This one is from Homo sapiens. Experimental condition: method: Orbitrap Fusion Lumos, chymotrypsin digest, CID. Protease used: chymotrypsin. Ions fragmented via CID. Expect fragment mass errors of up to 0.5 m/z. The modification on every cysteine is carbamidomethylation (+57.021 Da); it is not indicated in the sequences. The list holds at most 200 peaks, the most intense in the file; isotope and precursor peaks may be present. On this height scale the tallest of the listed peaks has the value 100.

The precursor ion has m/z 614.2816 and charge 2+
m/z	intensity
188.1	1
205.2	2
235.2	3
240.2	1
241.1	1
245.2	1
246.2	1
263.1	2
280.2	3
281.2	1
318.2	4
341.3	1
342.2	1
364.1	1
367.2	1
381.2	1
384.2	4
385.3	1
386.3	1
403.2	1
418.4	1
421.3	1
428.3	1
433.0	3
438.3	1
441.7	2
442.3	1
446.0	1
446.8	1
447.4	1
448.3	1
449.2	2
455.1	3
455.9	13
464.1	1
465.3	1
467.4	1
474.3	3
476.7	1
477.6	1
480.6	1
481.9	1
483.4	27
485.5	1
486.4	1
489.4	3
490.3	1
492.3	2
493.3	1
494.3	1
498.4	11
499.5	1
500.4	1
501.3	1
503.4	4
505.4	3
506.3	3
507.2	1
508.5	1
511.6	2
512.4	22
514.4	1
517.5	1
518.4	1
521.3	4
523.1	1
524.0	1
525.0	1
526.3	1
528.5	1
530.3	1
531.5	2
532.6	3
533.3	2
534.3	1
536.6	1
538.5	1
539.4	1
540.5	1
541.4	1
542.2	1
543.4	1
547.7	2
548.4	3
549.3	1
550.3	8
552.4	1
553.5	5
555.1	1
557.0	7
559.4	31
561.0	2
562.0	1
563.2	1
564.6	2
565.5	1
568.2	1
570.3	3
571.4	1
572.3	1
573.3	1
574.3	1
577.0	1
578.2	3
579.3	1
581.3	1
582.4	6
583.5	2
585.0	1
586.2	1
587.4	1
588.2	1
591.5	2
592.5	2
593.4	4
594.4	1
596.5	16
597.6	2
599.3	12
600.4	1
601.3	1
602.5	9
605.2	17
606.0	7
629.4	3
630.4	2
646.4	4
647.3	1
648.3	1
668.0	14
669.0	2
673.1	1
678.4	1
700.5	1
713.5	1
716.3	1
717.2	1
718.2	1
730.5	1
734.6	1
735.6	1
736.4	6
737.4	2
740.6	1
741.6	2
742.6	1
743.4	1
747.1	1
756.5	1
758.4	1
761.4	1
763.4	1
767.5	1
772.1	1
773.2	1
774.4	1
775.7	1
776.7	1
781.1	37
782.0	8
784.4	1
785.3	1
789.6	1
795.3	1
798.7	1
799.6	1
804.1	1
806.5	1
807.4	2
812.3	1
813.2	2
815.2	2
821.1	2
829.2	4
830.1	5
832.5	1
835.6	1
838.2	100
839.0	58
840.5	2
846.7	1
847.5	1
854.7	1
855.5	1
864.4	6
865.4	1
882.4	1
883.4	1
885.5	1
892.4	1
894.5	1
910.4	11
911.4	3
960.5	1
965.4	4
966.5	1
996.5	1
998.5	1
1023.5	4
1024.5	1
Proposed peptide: N(deam)FTGAHSGHLW [near certain, 98%]
Elemental formula: C56H74N16O16
Calculated mass: 1226.5469 Da
Error: +1.4 ppm
Intensity explained: 22%
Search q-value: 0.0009
From protein: Peptidoglycan recognition protein 1 (PGLYRP1, O75594)
Species: Homo sapiens
Measured neutral mass: 1226.549 Da
Fragment assignments: y(9)(2+) at 483.4 | b(10)(2+) or y(4) at 512.4 | precursor-H2O(2+) at 605.2 | b(9)(2+) at 455.9 | y(5) at 599.3 | b(9) at 910.4 | y(8) at 864.4 | y(6) at 736.4 | y(9) at 965.4 | b(10) at 1023.5 | y(2) at 318.2 | y(3) at 455.1 | b(9)+i at 911.4 | a(2) at 235.2 | b(6) at 629.4 | b(2) at 263.1 | y(7) at 807.4 | y(6)+i at 737.4 | y(8)+i at 865.4 | y(9)+i at 966.5 | b(10)+i at 1024.5 | y(5)+i at 600.4